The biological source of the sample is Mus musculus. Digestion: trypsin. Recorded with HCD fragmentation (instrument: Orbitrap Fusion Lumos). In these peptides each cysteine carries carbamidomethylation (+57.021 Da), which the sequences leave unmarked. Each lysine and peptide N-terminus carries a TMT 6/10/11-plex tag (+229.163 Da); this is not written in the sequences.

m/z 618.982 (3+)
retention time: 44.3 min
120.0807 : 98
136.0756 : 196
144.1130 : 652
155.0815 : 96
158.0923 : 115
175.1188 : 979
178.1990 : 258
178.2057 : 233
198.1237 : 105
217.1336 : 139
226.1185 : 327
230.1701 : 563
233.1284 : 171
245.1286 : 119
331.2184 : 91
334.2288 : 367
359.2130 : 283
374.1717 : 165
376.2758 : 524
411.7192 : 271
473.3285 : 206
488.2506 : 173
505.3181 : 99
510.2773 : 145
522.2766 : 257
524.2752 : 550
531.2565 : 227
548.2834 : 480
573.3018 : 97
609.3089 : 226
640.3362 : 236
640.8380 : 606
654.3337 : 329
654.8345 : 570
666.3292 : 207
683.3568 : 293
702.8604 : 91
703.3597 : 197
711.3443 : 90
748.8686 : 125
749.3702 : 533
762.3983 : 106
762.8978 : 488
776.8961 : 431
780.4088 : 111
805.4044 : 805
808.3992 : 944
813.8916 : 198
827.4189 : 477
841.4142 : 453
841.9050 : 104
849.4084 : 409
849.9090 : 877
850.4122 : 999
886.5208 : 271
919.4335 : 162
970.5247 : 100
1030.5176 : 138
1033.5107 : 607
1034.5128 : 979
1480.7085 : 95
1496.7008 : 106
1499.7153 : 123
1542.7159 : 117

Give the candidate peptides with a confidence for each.
EYSGRPQPYPFER (0.99)

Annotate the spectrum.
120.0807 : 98 Imm-F
136.0756 : 196 Imm-Y
144.1130 : 652 unassigned
155.0815 : 96 unassigned
158.0923 : 115 y1-17
175.1188 : 979 y1
178.1990 : 258 unassigned
178.2057 : 233 unassigned
198.1237 : 105 unassigned
217.1336 : 139 unassigned
226.1185 : 327 y3^2
230.1701 : 563 whole tag
233.1284 : 171 unassigned
245.1286 : 119 unassigned
331.2184 : 91 a1
334.2288 : 367 unassigned
359.2130 : 283 b1
374.1717 : 165 internal-PFE
376.2758 : 524 unassigned
411.7192 : 271 b5^2
473.3285 : 206 unassigned
488.2506 : 173 unassigned
505.3181 : 99 unassigned
510.2773 : 145 unassigned
522.2766 : 257 b2
524.2752 : 550 b7^2
531.2565 : 227 y4-17
548.2834 : 480 y4
573.3018 : 97 unassigned
609.3089 : 226 b3
640.3362 : 236 unassigned
640.8380 : 606 unassigned
654.3337 : 329 b9^2
654.8345 : 570 unassigned
666.3292 : 207 b4
683.3568 : 293 unassigned
702.8604 : 91 b10^2
703.3597 : 197 unassigned
711.3443 : 90 y5
748.8686 : 125 y12^2
749.3702 : 533 unassigned
762.3983 : 106 unassigned
762.8978 : 488 unassigned
776.8961 : 431 unassigned
780.4088 : 111 unassigned
805.4044 : 805 b5-17
808.3992 : 944 y6
813.8916 : 198 unassigned
827.4189 : 477 unassigned
841.4142 : 453 unassigned
841.9050 : 104 unassigned
849.4084 : 409 unassigned
849.9090 : 877 unassigned
850.4122 : 999 unassigned
886.5208 : 271 unassigned
919.4335 : 162 y7-17
970.5247 : 100 unassigned
1030.5176 : 138 b7-17
1033.5107 : 607 y8
1034.5128 : 979 unassigned
1480.7085 : 95 unassigned
1496.7008 : 106 unassigned
1499.7153 : 123 unassigned
1542.7159 : 117 unassigned

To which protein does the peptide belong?
Mitochondrial coenzyme A transporter SLC25A42 (Slc25a42, Q8R0Y8), residues 217 to 229.

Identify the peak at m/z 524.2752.
The peak at m/z 524.2752 comes from b7^2, that is, the first 7 residues (EYSGRPQ), charge 2+.

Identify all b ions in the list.
b1, b2, b3, b4, b5, b7, b9 and b10.